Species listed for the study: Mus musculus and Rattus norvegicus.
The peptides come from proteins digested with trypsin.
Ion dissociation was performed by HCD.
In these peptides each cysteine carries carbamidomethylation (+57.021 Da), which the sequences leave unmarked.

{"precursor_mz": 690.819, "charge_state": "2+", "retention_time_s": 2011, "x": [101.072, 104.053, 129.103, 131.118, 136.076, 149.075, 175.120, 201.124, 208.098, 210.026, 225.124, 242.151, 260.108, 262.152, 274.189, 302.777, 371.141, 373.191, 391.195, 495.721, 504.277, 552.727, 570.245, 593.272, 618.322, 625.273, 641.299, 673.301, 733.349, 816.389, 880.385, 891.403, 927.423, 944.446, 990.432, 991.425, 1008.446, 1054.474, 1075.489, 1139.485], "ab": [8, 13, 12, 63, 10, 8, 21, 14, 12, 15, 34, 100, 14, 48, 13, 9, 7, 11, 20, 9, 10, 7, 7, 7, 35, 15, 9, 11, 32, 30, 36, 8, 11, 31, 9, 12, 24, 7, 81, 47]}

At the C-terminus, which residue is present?
R (arginine).

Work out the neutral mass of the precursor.
1379.623 Da, which is the difference m/z − 1.00728 multiplied by 2.

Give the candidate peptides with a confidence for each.
LQMQM(+15.99)DNLESR
How sure: secure, 99%

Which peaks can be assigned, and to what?
101.072 immonium Q | 104.053 immonium M | 175.120 y1 | 225.124 b2-NH3 | 242.151 b2 | 260.108 int. QM | 262.152 y2 | 373.191 b3 | 391.195 y3 | 495.721 y8-H2O++ | 504.277 y4 | 570.245 y9++ | 618.322 y5 | 625.273 y10-H2O++ | 733.349 y6 | 816.389 y7-CH4SO | 880.385 y7 | 944.446 y8-CH4SO | 990.432 b8 | 991.425 y8-NH3 | 1008.446 y8 | 1075.489 y9-CH4SO | 1139.485 y9

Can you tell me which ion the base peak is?
The peak at m/z 242.151 is assigned to b2, which represents the first 2 residues (LQ), charge 1+.

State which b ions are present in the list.
b2, b3 and b8.